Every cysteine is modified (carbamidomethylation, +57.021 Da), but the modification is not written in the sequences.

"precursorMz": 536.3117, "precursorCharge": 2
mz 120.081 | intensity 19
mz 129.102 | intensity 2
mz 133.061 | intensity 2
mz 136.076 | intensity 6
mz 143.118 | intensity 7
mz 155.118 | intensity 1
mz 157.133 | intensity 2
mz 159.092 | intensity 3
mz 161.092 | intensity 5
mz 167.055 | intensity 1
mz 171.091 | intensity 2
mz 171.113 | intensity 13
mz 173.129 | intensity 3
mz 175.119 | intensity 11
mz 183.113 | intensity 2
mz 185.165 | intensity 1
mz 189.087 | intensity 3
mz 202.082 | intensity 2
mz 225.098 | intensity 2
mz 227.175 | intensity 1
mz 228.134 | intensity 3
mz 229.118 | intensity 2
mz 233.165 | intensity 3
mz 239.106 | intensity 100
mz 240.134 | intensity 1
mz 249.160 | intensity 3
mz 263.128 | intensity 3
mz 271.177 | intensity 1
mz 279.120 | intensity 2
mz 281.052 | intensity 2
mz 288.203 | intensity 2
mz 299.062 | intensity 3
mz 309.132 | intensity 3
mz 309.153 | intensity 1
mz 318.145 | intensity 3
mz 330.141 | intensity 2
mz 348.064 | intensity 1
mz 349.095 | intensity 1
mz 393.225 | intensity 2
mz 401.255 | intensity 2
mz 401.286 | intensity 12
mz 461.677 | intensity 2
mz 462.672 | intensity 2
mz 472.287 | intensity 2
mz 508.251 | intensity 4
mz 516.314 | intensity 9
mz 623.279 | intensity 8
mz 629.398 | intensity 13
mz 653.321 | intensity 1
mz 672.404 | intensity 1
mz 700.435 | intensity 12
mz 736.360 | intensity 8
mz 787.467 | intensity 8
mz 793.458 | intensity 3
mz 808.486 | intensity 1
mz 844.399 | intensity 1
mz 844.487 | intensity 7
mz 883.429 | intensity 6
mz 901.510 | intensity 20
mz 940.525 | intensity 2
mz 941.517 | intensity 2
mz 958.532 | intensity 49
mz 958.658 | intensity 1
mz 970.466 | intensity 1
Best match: LGGGSALDLLR
Certainty: 0.99
Elemental formula: C46H82N14O15
Calculated monoisotopic mass: 1070.6084 Da
Mass error: +0.4 ppm
Protein match: Serine/threonine-protein kinase 26 (STK26, Q9P289)
Location: 102-112
Protein's organism: Homo sapiens
Precursor neutral mass: 1070.609 Da
What each peak is: y10 958.532, y9 901.510, y5 629.398, b2 171.113, y6 700.435, y3 401.286, y1 175.119, y4 516.314, y7 787.467, y8 844.487, a2 143.118, b3 228.134, y2 288.203, y10-H2O 940.525, int GGS 202.082, int LD 229.118, y2-NH3 271.177, b8-H2O 653.321, int LL 227.175

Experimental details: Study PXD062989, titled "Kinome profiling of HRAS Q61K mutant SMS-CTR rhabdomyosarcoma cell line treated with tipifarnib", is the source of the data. The material is from Homo sapiens. Recorded for this sample: strain: SMS-CTR; material: rhabdomyosarcoma cell line; genotype: HRAS Q61K mutant; extract: multiplexed kinase inhibitor bead enrichment. Digest: trypsin. The spectra come from Q Exactive HF, and fragmentation was by HCD.